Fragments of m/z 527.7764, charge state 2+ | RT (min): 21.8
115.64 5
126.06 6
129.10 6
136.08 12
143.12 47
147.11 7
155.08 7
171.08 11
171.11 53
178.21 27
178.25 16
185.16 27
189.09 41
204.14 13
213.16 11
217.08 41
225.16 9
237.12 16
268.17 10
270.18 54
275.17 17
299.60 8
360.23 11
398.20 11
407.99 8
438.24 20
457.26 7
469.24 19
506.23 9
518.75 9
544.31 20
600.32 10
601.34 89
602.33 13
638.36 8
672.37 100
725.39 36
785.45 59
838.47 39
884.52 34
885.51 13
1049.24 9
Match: SELSSIYQK
Match confidence: 0.99
Mods: none
Calculated monoisotopic mass: 1053.5342 Da
Precursor mass error: +3.8 ppm
Share of listed intensity explained: 24%
Cleavages seen: 6 of 8
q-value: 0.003
Peptide ends: one end was not made by the enzyme
Stretches of unproven order: S1-E2, S5-I6
Labelled peaks:
* 129.10 = y1-H2O
* 136.08 = imm. Y
* 147.11 = y1
* 189.09 = a2
* 217.08 = b2
* 275.17 = y2
* 438.24 = y3
* 638.36 = y5
* 725.39 = y6
* 838.47 = y7

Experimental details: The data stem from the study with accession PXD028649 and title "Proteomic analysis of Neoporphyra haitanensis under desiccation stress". Species sampled: Pyropia haitanensis. The sample: material: thalli; treatment: hydrated (control). Protease: trypsin. The instrument was Orbitrap Fusion Lumos, and the fragmentation method was HCD.